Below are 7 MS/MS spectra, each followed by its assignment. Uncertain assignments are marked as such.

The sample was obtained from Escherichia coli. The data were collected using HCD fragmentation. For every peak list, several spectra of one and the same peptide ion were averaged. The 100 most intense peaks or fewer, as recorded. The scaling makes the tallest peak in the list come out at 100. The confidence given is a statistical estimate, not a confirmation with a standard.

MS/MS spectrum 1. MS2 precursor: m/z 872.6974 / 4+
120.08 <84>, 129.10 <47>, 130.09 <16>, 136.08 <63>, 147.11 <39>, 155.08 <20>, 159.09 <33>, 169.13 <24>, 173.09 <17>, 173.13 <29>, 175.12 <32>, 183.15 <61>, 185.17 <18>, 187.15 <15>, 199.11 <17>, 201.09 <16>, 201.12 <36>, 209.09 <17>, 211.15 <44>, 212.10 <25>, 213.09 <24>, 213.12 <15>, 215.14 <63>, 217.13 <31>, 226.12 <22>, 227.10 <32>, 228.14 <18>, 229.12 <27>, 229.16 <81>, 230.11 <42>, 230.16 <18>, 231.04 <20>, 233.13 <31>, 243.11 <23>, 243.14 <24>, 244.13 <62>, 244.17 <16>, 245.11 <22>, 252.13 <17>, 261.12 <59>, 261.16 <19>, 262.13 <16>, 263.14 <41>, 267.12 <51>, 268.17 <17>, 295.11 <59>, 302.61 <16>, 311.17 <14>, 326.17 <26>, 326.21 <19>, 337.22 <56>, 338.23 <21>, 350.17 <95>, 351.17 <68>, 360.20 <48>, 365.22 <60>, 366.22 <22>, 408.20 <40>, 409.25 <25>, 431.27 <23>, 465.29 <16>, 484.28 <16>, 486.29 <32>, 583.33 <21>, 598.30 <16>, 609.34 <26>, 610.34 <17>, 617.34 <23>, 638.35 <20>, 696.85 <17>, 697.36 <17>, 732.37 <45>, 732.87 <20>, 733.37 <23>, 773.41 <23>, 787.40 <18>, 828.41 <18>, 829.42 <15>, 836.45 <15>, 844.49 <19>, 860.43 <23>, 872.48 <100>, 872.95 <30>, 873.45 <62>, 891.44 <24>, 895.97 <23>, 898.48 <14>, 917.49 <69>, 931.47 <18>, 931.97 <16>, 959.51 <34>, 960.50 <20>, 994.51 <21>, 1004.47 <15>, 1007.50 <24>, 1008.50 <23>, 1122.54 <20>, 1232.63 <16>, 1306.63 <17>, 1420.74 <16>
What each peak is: 120.08 is Imm-F | 129.10 is y1-H2O | 130.09 is y1-NH3 | 136.08 is Imm-Y | 147.11 is y1 | 267.12 is a2 | 295.11 is b2 | 408.20 is b3 | 431.27 is y4 | 617.34 is y6 | 732.37 is y7 | 733.37 is y7 iso1 | 860.43 is y9 | 994.51 is y28+++ | 1007.50 is y10 | 1008.50 is y10 iso1 | 1232.63 is b22-NH3++ | 1306.63 is y13
Leading candidate: MYLVPPVFSQLTEQHQAVIDAIFAGDADGARK 90%
Modifications: none | Monoisotopic mass: 3486.7606 Da | Matched intensity: 21%

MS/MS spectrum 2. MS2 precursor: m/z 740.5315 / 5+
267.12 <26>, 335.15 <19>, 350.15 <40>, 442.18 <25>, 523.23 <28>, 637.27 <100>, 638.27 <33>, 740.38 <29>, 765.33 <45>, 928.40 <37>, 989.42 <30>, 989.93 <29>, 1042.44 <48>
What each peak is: 267.12 is a2 | 335.15 is y2 | 350.15 is int(YW) | 442.18 is b3 | 523.23 is y4 | 637.27 is y5 | 638.27 is y5 iso1 | 765.33 is y6 | 928.40 is y7 | 989.42 is b19-H2O++ | 989.93 is b19-H2O++ iso1
Leading candidate: MYFLTAHHC[+57.0215]GMGTASTAASIVVYWN[+0.9840]YQNSTC[+57.0215]R 60%

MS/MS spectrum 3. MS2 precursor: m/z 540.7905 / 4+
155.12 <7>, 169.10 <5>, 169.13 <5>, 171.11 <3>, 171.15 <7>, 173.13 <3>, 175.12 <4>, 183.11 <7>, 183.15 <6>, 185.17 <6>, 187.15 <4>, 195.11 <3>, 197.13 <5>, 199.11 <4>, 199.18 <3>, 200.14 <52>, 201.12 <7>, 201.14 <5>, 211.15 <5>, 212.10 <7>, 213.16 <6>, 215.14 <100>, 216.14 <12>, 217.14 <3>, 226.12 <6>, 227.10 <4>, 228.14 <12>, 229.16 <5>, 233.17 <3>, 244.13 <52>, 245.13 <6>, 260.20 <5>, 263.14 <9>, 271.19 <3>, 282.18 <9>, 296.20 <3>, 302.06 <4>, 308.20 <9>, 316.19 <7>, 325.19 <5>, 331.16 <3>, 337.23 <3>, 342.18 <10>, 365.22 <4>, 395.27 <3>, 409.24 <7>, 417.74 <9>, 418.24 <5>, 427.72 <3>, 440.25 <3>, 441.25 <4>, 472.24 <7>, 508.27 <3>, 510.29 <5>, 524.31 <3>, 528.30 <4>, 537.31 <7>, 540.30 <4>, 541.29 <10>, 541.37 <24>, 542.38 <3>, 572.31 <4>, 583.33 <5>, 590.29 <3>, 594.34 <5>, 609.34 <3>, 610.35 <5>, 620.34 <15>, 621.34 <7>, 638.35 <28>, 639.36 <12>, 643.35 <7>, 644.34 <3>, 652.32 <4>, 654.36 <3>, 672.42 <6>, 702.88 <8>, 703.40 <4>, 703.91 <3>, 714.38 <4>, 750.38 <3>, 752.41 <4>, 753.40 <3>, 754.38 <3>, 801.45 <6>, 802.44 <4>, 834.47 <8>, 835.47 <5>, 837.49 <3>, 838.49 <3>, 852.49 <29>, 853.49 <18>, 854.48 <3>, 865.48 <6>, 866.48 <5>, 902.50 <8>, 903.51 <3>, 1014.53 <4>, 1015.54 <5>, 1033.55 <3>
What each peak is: 187.15 is y3++ | 226.12 is b2-NH3 | 260.20 is y2 | 271.19 is y5++ | 427.72 is b9-H2O++ | 440.25 is b4-NH3 | 472.24 is b10++ | 508.27 is y9-H2O++ | 572.31 is b5 | 609.34 is y11++ | 643.35 is b6 | 644.34 is b6 iso1 | 672.42 is y6 | 714.38 is b7 | 801.45 is y7 | 802.44 is y7 iso1 | 902.50 is y8 | 903.51 is y8 iso1 | 1014.53 is b11 | 1015.54 is y9-H2O | 1033.55 is y9
Leading candidate: NKITDAASAAALMTEMPAIIK 90%
Modifications: none | Monoisotopic mass: 2159.1330 Da | Matched intensity: 12%

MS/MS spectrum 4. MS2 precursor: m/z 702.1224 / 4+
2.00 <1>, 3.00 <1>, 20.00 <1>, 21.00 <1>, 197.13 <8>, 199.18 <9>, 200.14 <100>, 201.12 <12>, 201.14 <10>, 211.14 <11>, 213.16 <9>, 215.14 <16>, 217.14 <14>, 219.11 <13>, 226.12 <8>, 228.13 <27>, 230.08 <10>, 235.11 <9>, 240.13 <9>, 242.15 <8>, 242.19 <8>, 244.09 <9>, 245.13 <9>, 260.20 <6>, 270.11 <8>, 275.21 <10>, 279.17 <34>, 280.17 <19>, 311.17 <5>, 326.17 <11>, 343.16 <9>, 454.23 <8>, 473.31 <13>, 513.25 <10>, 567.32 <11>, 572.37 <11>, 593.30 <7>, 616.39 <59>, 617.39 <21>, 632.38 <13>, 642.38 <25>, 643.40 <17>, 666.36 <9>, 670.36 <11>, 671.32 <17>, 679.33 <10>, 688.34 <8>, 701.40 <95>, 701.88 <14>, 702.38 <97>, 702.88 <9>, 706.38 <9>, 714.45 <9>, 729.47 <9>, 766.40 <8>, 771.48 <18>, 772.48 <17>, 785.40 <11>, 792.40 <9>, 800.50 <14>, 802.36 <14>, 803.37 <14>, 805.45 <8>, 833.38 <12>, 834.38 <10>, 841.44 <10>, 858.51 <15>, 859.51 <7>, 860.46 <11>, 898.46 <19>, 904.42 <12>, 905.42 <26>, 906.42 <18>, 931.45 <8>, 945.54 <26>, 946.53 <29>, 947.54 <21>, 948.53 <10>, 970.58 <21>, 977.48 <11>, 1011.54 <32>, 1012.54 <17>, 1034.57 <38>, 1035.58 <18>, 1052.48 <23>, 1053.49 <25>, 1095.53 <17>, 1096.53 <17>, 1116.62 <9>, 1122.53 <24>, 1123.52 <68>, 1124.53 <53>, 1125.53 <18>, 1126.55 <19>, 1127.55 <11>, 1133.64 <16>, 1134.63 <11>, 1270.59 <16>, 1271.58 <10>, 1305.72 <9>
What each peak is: 200.14 is a2 | 201.14 is a2 iso1 | 228.13 is b2 | 275.21 is y2 | 343.16 is int(IND) | 567.32 is y10++ | 616.39 is y5 | 617.39 is y5 iso1 | 729.47 is y6 | 792.40 is b14-H2O++ | 800.50 is y7 | 841.44 is y15++ | 898.46 is b8 | 945.54 is y17-H2O++ | 970.58 is y9-CH4SO | 1011.54 is b9 | 1012.54 is b9 iso1 | 1034.57 is y9 | 1035.58 is y9 iso1 | 1095.53 is b20++ | 1116.62 is y10-NH3 | 1133.64 is y10 | 1134.63 is y10 iso1 | 1305.72 is y12
Leading candidate: NLGFSHLEIINDFTAVSM[+15.9949]AIPMLKK 90%
Modifications: oxidation on M18 | Monoisotopic mass: 2804.4605 Da | Matched intensity: 30%

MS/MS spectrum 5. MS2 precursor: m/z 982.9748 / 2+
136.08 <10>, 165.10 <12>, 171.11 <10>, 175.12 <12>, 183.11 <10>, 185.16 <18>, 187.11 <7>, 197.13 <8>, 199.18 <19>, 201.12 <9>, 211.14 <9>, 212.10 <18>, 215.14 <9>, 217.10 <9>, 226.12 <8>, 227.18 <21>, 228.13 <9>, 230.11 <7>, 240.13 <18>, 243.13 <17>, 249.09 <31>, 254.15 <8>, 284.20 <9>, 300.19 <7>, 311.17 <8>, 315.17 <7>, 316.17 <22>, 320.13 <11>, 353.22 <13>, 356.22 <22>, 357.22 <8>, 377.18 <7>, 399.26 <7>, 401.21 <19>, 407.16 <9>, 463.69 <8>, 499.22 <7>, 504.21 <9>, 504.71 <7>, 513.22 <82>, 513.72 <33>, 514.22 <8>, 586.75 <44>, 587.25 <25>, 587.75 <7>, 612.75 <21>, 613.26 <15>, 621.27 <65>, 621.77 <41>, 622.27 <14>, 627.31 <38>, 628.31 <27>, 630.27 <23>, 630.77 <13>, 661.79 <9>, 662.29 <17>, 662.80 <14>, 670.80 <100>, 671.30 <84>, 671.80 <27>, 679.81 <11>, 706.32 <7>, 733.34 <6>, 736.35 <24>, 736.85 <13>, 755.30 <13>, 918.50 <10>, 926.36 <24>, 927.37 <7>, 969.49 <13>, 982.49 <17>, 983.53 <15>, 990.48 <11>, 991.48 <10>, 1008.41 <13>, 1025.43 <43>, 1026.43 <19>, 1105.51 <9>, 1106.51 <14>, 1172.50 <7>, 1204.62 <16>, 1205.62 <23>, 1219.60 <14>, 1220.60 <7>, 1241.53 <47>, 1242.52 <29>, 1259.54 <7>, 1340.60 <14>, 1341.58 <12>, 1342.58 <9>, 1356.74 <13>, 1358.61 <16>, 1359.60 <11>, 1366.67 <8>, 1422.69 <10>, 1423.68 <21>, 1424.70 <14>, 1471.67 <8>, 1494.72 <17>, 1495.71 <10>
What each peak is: 212.10 is int(ASA-H2O) | 230.11 is int(ASA) | 249.09 is b2 | 284.20 is int(LVA) | 300.19 is int(SVL) | 320.13 is b3 | 377.18 is y4-H2O | 399.26 is int(SVLV) | 407.16 is b4 | 755.30 is b7 | 926.36 is b9 | 927.37 is b9 iso1 | 1008.41 is b10-NH3 | 1025.43 is b10 | 1026.43 is b10 iso1 | 1172.50 is b11 | 1241.53 is b12-H2O | 1242.52 is b12-H2O iso1 | 1259.54 is b12 | 1340.60 is b13-H2O | 1341.58 is b13-NH3 | 1342.58 is b13-NH3 iso1 | 1358.61 is b13 | 1359.60 is b13 iso1 | 1471.67 is b14
Leading candidate: M[+15.9949]TASSNFGNVFSVLVASAF 99%
Modifications: oxidation on M1 | Monoisotopic mass: 1963.9350 Da | Matched intensity: 22%

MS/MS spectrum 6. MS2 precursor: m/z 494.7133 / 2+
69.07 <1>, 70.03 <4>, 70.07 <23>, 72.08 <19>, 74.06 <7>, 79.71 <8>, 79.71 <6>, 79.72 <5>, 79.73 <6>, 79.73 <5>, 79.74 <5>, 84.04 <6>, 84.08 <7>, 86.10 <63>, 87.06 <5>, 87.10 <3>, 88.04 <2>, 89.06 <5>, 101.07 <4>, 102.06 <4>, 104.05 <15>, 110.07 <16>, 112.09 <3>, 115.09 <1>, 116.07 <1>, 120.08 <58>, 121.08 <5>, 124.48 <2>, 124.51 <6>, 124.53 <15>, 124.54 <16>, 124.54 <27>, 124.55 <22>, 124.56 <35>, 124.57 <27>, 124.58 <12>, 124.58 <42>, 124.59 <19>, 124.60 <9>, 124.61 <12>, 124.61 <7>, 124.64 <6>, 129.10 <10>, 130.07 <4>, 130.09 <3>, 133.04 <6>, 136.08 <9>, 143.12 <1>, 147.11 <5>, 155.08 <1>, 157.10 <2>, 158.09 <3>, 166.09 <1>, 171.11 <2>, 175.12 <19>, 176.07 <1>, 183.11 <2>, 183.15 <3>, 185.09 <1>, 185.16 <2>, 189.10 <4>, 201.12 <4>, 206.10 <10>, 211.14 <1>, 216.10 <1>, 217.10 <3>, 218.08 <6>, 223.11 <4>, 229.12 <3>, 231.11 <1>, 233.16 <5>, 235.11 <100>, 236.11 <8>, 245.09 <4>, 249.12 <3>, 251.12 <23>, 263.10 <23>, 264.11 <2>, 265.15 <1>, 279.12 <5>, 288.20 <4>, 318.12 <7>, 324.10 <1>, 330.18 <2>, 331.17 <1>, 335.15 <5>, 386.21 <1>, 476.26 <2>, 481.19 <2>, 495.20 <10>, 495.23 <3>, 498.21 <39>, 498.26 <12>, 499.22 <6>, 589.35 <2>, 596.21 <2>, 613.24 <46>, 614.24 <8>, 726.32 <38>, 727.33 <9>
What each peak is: 86.10 is Imm-L/I | 87.10 is Imm-L/I iso1 | 88.04 is a1 | 112.09 is Imm-R-NH3 | 120.08 is Imm-F | 121.08 is Imm-F iso1 | 133.04 is Imm-C(cam) | 136.08 is Imm-Y | 158.09 is y1-NH3 | 175.12 is y1 | 201.12 is int(LD-CO) | 229.12 is int(LD) | 235.11 is a2 | 236.11 is a2 iso1 | 245.09 is b2-H2O | 263.10 is b2 | 264.11 is b2 iso1 | 318.12 is y2-NH3 | 324.10 is int(YC[+57.0215]) | 335.15 is y2 | 481.19 is y3-NH3 | 498.21 is y3 | 499.22 is y3 iso1 | 596.21 is y4-NH3 | 613.24 is y4 | 614.24 is y4 iso1 | 726.32 is y5 | 727.33 is y5 iso1
Leading candidate: N[+0.9840]FLDYC[+57.0215]R 99%
Modifications: deamidation on N1 and carbamidomethylation on C6 | Monoisotopic mass: 987.4120 Da | Matched intensity: 46%

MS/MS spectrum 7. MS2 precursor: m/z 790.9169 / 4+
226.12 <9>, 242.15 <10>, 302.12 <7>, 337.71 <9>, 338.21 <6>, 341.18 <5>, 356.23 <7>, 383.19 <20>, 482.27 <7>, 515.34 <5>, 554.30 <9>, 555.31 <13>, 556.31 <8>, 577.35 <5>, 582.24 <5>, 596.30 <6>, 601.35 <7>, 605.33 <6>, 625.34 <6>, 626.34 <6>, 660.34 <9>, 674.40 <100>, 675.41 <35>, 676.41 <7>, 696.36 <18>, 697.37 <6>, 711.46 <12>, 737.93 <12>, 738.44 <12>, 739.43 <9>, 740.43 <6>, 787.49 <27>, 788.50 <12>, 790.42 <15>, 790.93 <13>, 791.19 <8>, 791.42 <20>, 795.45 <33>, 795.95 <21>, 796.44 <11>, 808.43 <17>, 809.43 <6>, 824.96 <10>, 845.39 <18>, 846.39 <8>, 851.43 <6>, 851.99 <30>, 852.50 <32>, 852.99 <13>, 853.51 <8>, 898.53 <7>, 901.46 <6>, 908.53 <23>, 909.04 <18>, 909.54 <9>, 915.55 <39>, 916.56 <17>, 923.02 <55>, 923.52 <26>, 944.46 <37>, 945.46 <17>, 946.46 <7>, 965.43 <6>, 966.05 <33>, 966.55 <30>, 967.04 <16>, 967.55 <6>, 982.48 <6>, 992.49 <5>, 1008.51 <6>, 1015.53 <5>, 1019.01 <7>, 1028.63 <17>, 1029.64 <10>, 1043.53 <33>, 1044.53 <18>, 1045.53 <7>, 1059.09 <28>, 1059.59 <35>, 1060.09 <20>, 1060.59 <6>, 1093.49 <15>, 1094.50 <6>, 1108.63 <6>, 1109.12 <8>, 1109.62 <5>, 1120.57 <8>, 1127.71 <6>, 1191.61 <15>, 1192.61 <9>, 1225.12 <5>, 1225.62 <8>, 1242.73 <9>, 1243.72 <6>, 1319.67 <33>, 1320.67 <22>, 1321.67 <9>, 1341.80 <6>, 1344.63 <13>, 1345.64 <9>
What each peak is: 356.23 is y6++ | 515.34 is y4 | 711.46 is y6 | 737.93 is y12++ | 738.44 is y12++ iso1 | 790.93 is precursor++++ | 791.19 is precursor++++ iso1 | 795.45 is y13++ | 795.95 is y13++ iso1 | 796.44 is y13++ iso2 | 851.99 is y14++ | 852.50 is y14++ iso1 | 852.99 is y14++ iso2 | 908.53 is y15++ | 909.04 is y15++ iso1 | 909.54 is y15++ iso2 | 966.05 is y16++ | 966.55 is y16++ iso1 | 967.04 is y16++ iso2 | 967.55 is y16++ iso3 | 1059.09 is y17++ | 1059.59 is y17++ iso1 | 1060.09 is y17++ iso2 | 1060.59 is y17++ iso3 | 1108.63 is y18++ | 1109.12 is y18++ iso1 | 1109.62 is y18++ iso2
Leading candidate: MVER[+0.9840]EEAVVWDILDEVIREHPVLLNR 70%; else MVEREEAVVWDILDEVIREHPVLLN[+0.9840]R 20%
The fragments leave the site open.